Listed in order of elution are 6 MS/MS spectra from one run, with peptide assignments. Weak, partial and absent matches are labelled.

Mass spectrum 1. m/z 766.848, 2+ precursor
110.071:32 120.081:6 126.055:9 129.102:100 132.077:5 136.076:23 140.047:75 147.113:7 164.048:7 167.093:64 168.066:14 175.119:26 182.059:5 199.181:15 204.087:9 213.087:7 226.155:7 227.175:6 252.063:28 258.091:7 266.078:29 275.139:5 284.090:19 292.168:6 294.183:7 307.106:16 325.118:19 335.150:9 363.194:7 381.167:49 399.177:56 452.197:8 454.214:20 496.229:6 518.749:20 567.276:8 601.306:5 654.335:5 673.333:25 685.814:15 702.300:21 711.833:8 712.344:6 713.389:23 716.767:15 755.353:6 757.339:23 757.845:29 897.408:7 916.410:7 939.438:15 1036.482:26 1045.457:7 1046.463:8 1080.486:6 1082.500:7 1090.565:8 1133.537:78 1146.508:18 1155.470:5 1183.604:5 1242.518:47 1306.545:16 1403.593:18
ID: KPC(+57.02)TEQDFYSTR picked at isotope +1 (near certain, 99%)
Monoisotopic mass: 1530.6773 Da | Matched intensity: 20% | Precursor neutral mass: 1531.681 Da (M+1 peak) | Order taken from the database: Q6-D7, F8-Y9, S10-T11
Marked peaks:
| m/z | ion |
|---|---|
| 120.081 | immonium F |
| 136.076 | immonium Y |
| 175.119 | y1+ |
| 226.155 | b2+ |
| 363.194 | y3+ |
| 673.333 | y5+ |
| 702.300 | y11++ |
| 757.339 | precursor-H2O++ |
| 757.845 | precursor-NH3++ |
| 916.410 | y7+ |
| 1045.457 | y8+ |
| 1046.463 | y8+ isotope |
| 1146.508 | y9+ |
| 1306.545 | y10+ |
| 1403.593 | y11+ |

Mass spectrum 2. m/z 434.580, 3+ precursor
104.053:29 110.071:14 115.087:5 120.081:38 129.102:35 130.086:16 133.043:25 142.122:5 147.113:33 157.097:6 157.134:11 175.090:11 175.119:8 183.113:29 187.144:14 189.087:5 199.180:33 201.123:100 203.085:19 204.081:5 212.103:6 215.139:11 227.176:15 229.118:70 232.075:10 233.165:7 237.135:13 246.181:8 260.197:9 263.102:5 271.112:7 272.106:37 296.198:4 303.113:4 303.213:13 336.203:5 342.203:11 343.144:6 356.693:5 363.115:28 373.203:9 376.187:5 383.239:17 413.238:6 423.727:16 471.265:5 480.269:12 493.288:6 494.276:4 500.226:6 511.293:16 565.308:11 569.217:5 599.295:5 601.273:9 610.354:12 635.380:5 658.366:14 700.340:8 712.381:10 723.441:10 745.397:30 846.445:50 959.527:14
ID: no confident match
Precursor neutral mass: 1300.718 Da

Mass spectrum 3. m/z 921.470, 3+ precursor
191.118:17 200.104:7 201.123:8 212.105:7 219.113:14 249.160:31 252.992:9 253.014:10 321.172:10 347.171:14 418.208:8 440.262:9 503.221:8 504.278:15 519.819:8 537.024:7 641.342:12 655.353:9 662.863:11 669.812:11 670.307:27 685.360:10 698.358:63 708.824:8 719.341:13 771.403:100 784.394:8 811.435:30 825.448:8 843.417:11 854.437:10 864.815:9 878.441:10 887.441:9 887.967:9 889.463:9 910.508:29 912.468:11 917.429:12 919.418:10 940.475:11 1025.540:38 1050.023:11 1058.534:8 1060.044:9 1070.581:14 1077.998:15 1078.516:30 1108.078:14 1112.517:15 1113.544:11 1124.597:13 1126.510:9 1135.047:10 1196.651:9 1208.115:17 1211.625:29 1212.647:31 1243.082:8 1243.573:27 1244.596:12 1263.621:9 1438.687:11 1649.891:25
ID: AFQAEVNSHQPEVISVDVLGHSIER picked at isotope +1 (near certain, 99%)
Monoisotopic mass: 2760.3831 Da | Matched intensity: 49% | Precursor neutral mass: 2761.388 Da (M+1 peak) | Order taken from the database: A1-F2, N7-H9, P11-E12, S22-R25
Marked peaks:
| m/z | ion |
|---|---|
| 191.118 | a2+ |
| 200.104 | int(QA) |
| 201.123 | int(IS) |
| 219.113 | b2+ |
| 321.172 | y5++ |
| 347.171 | b3+ |
| 418.208 | b4+ |
| 504.278 | y4+ |
| 641.342 | y5+ |
| 662.863 | y12++ |
| 669.812 | b12++ |
| 670.307 | b12++ isotope |
| 698.358 | y6+ |
| 719.341 | b13++ |
| 811.435 | y7+ |
| 825.448 | y15++ |
| 889.463 | y16++ |
| 910.508 | y8+ |
| 917.429 | b17-H2O++ |
| 1025.540 | y9+ |
| 1050.023 | y19-NH3++ |
| 1058.534 | y19++ |
| 1108.078 | y20++ |
| 1112.517 | b10+ |
| 1124.597 | y10+ |
| 1208.115 | y22++ |
| 1211.625 | y11+ |
| 1263.621 | y23-NH3++ |
| 1649.891 | y15+ |

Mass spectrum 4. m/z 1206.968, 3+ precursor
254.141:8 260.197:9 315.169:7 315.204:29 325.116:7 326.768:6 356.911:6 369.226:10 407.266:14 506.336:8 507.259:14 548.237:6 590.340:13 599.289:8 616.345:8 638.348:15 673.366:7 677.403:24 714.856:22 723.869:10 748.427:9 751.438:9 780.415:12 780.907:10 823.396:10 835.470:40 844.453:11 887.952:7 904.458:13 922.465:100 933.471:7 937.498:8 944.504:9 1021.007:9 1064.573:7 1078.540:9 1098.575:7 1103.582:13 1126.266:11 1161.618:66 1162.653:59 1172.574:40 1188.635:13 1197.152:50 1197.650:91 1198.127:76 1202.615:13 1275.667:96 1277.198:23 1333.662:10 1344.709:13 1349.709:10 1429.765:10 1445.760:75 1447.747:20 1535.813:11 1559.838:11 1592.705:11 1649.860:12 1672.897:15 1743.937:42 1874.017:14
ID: FAAEEFKVPPATSAIITNDGIGINPTQSAGNVFLK picked at isotope +1 (near certain, 98%)
Monoisotopic mass: 3616.8777 Da | Matched intensity: 45% | Precursor neutral mass: 3617.882 Da (M+1 peak) | Order taken from the database: F1-E5, F6-K7, P9-A14, T17-N18, D19-I21, G22-I23, T26-Q27, G30-N31, L34-K35
Marked peaks:
| m/z | ion |
|---|---|
| 260.197 | y2+ |
| 407.266 | y3+ |
| 506.336 | y4+ |
| 548.237 | b5+ |
| 638.348 | y12++ |
| 677.403 | y6+ |
| 714.856 | b14-H2O++ |
| 723.869 | b14++ |
| 748.427 | y7+ |
| 780.415 | b15++ |
| 823.396 | b7+ |
| 835.470 | y8+ |
| 904.458 | b8-H2O+ |
| 922.465 | b8+ |
| 944.504 | b18++ |
| 1064.573 | y10+ |
| 1078.540 | b21-NH3++ |
| 1098.575 | b10-H2O+ |
| 1161.618 | y11+ |
| 1275.667 | y12+ |
| 1445.760 | y14+ |
| 1535.813 | y30++ |
| 1559.838 | b15+ |
| 1672.897 | b16+ |

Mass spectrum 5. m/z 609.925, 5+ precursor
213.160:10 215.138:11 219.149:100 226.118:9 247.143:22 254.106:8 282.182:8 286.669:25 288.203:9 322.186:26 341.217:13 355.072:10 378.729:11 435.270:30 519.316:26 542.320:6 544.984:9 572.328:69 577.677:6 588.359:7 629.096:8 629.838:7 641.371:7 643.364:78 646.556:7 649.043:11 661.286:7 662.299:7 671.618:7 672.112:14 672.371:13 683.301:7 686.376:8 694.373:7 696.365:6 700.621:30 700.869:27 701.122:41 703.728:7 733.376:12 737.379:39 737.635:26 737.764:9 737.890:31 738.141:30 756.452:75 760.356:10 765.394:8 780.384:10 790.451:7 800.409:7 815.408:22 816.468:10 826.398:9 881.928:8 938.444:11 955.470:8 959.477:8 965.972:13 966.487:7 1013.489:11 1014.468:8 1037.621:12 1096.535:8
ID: VFDGNKNYYDVVSH(+57.02)VITPAIIAHFIR (long shot, 35%)
Precursor neutral mass: 3044.589 Da
Marked peaks:
| m/z | ion |
|---|---|
| 213.160 | int(VI) |
| 215.138 | int(IT) |
| 219.149 | a2+ |
| 247.143 | b2+ |
| 282.182 | int(PAI) |
| 286.669 | y4++ |
| 288.203 | y2+ |
| 322.186 | y5++ |
| 378.729 | y6++ |
| 435.270 | y3+ |
| 519.316 | y9++ |
| 572.328 | y4+ |
| 577.677 | y15+++ |
| 643.364 | y5+ |
| 649.043 | y17+++ |
| 756.452 | y6+ |
| 816.468 | y14++ |
| 938.444 | b8+ |
| 1037.621 | y9+ |

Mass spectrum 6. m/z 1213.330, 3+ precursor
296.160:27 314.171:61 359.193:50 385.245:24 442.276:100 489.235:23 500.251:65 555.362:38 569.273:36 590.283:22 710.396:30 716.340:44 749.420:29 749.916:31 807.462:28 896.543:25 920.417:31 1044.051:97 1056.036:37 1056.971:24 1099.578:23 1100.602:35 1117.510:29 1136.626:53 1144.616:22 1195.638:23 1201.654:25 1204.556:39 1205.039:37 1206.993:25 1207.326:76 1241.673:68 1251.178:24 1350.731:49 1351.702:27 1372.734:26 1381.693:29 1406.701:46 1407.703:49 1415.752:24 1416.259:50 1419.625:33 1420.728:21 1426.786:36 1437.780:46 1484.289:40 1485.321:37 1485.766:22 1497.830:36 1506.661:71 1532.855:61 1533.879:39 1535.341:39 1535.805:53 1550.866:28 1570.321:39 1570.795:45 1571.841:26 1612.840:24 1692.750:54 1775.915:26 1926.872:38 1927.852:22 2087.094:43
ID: VLATIATHSLETLSLPLTYDAGKSEEVEILPLGR picked at isotope +1 (very likely, 90%)
Monoisotopic mass: 3635.9662 Da | Matched intensity: 48% | Precursor neutral mass: 3636.968 Da (M+1 peak) | Order taken from the database: V1-T4, A6-T7, S9-E11, T12-S14, P16-T18, G22-K23, S24-E26, E28-I29, P31-R34
Marked peaks:
| m/z | ion |
|---|---|
| 385.245 | b4+ |
| 442.276 | y4+ |
| 555.362 | y5+ |
| 590.283 | int(PLTYD) |
| 710.396 | b14-H2O++ |
| 749.420 | y14++ |
| 749.916 | y14++ isotope |
| 807.462 | b8+ |
| 896.543 | y8+ |
| 1044.051 | y19++ |
| 1100.602 | y20++ |
| 1136.626 | b11+ |
| 1206.993 | precursor-H2O+++ |
| 1207.326 | precursor-NH3+++ |
| 1241.673 | y11+ |
| 1251.178 | y23++ |
| 1415.752 | y26++ |
| 1416.259 | y26++ isotope |
| 1420.728 | b27++ |
| 1426.786 | y13+ |
| 1437.780 | b14+ |
| 1484.289 | y27++ |
| 1497.830 | y14+ |
| 1532.855 | b15-H2O+ |
| 1550.866 | b15+ |
| 1570.321 | y29++ |
| 1612.840 | y15+ |
| 1775.915 | y16+ |
| 2087.094 | y19+ |

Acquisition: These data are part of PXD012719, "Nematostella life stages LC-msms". In terms of species, the sample is from Nematostella vectensis. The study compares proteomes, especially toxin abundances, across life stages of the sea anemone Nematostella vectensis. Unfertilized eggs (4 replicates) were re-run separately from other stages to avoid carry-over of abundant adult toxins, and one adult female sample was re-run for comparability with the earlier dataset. The sample was digested using trypsin. For these measurements the instrument was Q Exactive and fragmentation was done by HCD.